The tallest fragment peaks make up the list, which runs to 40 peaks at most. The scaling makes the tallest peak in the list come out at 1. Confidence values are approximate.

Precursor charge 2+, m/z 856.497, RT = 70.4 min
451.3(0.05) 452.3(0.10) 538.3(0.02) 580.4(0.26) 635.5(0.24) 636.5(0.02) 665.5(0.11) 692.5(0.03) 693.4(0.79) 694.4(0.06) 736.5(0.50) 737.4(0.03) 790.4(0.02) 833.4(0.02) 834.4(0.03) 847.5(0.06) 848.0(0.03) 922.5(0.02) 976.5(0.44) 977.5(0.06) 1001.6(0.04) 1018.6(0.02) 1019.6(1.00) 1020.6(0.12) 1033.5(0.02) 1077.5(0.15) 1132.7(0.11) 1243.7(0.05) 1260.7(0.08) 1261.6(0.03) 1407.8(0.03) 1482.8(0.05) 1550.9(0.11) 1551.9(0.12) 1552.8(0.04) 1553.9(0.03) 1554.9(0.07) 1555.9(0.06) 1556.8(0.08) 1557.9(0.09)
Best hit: [TMTpro]-FQIPADTPSK[TMTpro] (very high, 99%)
PTMs: a TMTpro tag on the N-terminus and a TMTpro tag on K10
Intensity explained: 83%
Protein match: Secreted subtilisin-like protease (KY5_1731, A0A291Q4X0)
Protein positions: 406-415
Measured neutral mass: 1710.979 Da
Matched peaks: 451.3 y1 | 538.3 y2 | 635.5 y3 | 736.5 y4 | 922.5 y6 | 1019.6 y7 | 1132.7 y8 | 1260.7 y9 | 452.3 b1 | 580.4 b2 | 693.4 b3 | 790.4 b4 | 976.5 b6 | 1077.5 b7 | 833.4 y5-H2O | 834.4 y5-NH3 | 1001.6 y7-H2O | 665.5 a3 | 847.5 parent-H2O++ | 636.5 y3 M+1 | 694.4 b3 M+1 | 737.4 y4 M+1 | 977.5 b6 M+1 | 1020.6 y7 M+1

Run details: This one is from Streptomyces formicae. Proteolysis was carried out with trypsin. Tandem mass spectra were obtained on Orbitrap Eclipse by means of CID fragmentation. The fragment scans are low resolution (about ±0.5 m/z).